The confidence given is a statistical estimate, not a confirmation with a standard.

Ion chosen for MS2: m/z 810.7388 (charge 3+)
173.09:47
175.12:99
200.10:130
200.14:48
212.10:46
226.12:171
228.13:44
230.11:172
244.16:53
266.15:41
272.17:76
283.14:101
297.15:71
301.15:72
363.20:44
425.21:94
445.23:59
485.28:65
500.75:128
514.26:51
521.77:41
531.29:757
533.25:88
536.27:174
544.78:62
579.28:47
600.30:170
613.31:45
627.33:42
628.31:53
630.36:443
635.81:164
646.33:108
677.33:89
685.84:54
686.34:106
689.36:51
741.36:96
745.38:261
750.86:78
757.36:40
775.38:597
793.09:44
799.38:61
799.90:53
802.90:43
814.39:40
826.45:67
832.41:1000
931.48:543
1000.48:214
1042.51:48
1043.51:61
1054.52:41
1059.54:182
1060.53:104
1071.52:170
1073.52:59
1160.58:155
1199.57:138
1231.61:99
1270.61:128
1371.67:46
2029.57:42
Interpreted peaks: y1 (175.12), y3 (363.20), y5 (531.29), y5++ (266.15), y6 (630.36), y7 (745.38), y8 (832.41), y9 (931.48), y10 (1059.54), y11 (1160.58), y12 (1231.61), b4 (533.25), b5 (646.33), b6 (775.38), b8 (1000.48), b8++ (500.75), b9 (1071.52), b9++ (536.27), b10 (1199.57), b10++ (600.30), b11 (1270.61), b11++ (635.81), b12 (1371.67), b12++ (686.34), b14++ (799.90), y5-NH3 (514.26), y8-H2O (814.39), y10-NH3 (1042.51), y10-NH3++ (521.77), b6-H2O (757.36), b12-H2O++ (677.33), b13-H2O++ (741.36), AT internal (173.09), QA internal (200.10), QV-CO internal (200.14), TQ-H2O internal (212.10), PQ internal (226.12), QV internal (228.13), TQ internal (230.11), QAT-H2O internal (283.14), PQA internal (297.15), QAT internal (301.15), PQAQ internal (425.21), y10-NH3 iso1 (1043.51)
Matches:
  FTFHLEPQAQATQVSDVPATSR, 99%
Elemental formula: C107H164N30O35; Theoretical neutral mass: 2429.1975 Da; Error: -1.2 ppm; Backbone bonds with an ion: 15 of 21; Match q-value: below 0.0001; Protein: Coiled-coil domain-containing protein 22 (CCDC22, O60826); Organism: Homo sapiens; Measured neutral mass: 2429.195 Da; Residues whose order the peaks leave open: F1-H4, P7-Q8, P18-A19, T20-S21

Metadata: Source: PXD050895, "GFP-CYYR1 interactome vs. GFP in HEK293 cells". Sample species: Homo sapiens. Sample details: strain: HEK293; material: cell lysate; extract: GFP-Trap affinity pull-down. Proteins were subjected to digestion with trypsin. The spectra come from Q Exactive HF-X, and fragmentation was by HCD.